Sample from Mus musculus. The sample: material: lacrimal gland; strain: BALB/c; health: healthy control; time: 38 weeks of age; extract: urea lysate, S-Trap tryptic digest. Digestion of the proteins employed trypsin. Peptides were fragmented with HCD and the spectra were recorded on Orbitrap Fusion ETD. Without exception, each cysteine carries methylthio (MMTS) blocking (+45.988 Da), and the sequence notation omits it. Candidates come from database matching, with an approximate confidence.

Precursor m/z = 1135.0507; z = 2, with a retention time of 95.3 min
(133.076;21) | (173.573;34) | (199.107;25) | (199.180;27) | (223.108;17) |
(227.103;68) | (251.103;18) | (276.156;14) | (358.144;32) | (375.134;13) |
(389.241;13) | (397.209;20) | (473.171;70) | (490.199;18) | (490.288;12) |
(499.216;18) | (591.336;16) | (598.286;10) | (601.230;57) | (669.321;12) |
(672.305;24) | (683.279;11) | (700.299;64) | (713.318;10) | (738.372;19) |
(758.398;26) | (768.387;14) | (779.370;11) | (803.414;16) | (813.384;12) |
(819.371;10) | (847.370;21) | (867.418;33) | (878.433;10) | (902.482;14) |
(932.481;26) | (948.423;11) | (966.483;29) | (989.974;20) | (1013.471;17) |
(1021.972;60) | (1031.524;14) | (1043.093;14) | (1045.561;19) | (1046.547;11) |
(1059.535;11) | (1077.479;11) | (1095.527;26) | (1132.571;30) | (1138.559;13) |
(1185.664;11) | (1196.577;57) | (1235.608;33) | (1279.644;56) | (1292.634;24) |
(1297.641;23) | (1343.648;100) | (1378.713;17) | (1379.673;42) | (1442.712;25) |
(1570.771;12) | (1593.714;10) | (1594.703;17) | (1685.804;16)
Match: LIPEMDQVFTEVEM[Oxidation]TTLEK
Conf.: 99%
PTMs: oxidation on M14
Molecular formula: C99H161N21O35S2
Monoisotopic mass: 2268.0905 Da
Error: -1.6 ppm
Protein match: Hypoxia up-regulated protein 1 (Hyou1, Q9JKR6)
Protein's organism: Mus musculus
Order not fixed by the main ion series: P3-M5, E18-K19
Assigned peaks: 199.180 = a2; 276.156 = y2; 358.144 = int. PEM; 375.134 = int. MDQ; 389.241 = y3; 473.171 = int. PEMD; 490.288 = y4; 591.336 = y5; 601.230 = int. PEMDQ; 700.299 = int. PEMDQV; 738.372 = y6; 803.414 = y7-CH4SO; 867.418 = y7; 902.482 = y8-CH4SO; 966.483 = y8; 989.974 = y17-CH4SO(2+); 1021.972 = y17(2+); 1031.524 = y9-CH4SO; 1095.527 = y9; 1132.571 = y10-CH4SO; 1196.577 = y10; 1279.644 = y11-CH4SO; 1343.648 = y11; 1378.713 = y12-CH4SO; 1442.712 = y12; 1570.771 = y13; 1685.804 = y14